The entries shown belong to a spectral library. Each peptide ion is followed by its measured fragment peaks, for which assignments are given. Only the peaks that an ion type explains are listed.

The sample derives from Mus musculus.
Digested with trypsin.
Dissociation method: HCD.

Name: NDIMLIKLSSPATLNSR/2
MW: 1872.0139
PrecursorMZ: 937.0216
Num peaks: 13
175.1190 29 y1
230.0780 24 b2
262.1514 40 y2
270.1448 20 internal PAT
343.1604 21 b3
359.1695 31 y3-NH3
489.2800 23 y4
590.3272 36 y5
661.3646 30 y6
758.4169 100 y7
845.4540 47 y8
932.4803 90 y9
1045.5649 88 y10
P(correct): 0.90